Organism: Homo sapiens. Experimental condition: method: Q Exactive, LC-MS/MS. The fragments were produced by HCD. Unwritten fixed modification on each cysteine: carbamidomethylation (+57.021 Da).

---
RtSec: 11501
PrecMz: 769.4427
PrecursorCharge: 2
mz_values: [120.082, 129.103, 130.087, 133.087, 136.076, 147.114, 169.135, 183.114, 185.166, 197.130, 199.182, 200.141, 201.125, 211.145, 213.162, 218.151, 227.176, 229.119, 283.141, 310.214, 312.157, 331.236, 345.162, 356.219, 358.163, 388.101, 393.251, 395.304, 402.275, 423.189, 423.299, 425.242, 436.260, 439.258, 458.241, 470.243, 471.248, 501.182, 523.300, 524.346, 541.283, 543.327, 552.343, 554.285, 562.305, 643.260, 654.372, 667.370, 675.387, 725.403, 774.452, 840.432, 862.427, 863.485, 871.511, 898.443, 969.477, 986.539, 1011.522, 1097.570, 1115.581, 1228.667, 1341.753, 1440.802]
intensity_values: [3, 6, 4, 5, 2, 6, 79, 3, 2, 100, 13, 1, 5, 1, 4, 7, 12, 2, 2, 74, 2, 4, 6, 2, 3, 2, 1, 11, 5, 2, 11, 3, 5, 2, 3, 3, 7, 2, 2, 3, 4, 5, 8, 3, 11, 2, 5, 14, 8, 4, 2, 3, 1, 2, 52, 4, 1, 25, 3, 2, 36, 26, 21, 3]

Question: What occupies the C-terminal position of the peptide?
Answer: Residue: lysine (K).

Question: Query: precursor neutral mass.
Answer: 1536.871 Da = 2 × (m/z − 1.00728).

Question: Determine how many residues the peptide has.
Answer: The peptide is 14 residues long.

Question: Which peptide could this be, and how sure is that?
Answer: PVLLEDPVLCALAK (very high, 99%)

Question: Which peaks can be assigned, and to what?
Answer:
129.103 y1-18
130.087 y1-17
147.114 y1
169.135 a2
185.166 VL-28 internal
197.130 b2
199.182 LL-28 internal
200.141 y2-18
201.125 y2-17
213.162 VL internal
218.151 y2
227.176 LL internal
310.214 b3
312.157 DPV internal
331.236 y3
345.162 LCA internal
356.219 LLE internal
358.163 LED internal
395.304 a4
402.275 y4
423.299 b4
425.242 DPVL internal
436.260 y8^2
470.243 PVLC internal
471.248 LLED internal
524.346 a5
541.283 PVLCA internal
552.343 b5
562.305 y5
654.372 PVLCAL internal
667.370 b6
675.387 y6
774.452 y7
863.485 b8
871.511 y8
986.539 y9
1097.570 y10-18
1115.581 y10
1228.667 y11
1341.753 y12

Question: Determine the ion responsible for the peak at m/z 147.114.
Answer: That peak, m/z 147.114, is y1: the last residue (K), charge 1+.

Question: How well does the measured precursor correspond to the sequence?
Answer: Compared with the calculated m/z (769.4366), the error amounts to +8.0 ppm.